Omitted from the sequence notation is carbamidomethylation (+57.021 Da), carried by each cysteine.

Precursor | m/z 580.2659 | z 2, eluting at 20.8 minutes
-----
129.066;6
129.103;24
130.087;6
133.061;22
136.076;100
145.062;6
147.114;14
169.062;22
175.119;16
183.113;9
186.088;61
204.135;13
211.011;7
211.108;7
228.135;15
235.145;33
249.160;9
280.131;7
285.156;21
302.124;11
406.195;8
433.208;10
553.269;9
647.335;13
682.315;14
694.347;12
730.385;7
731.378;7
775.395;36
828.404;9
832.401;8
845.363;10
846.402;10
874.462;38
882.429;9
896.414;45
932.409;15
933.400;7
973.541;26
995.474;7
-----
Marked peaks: 129.103 = y1-H2O | 130.087 = y1-NH3 | 136.076 = Imm-Y | 147.114 = y1 | 204.135 = y2 | 211.108 = b2-NH3 | 228.135 = b2 | 406.195 = y4 | 553.269 = y5 | 682.315 = y6 | 845.363 = y7 | 932.409 = y8
Match: LNSYEFSDGK (good)
Calculated mass: 1158.5193 Da
Backbone bonds with an ion: 7 of 9
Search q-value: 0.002
Measured neutral mass: 1158.517 Da
Stretches of unproven order: L1-N2, S7-D8
Probable second peptide in the scan: GQVVQTLEER, 2+, precursor 579.81. Ions: 175.119 = y1 | 186.088 = b2 | 285.156 = b3 | 433.208 = y3 | 647.335 = y5 | 775.395 = y6 | 874.462 = y7 | 973.541 = y8

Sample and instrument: The proteins underwent trypsin digestion. Fragmentation = HCD.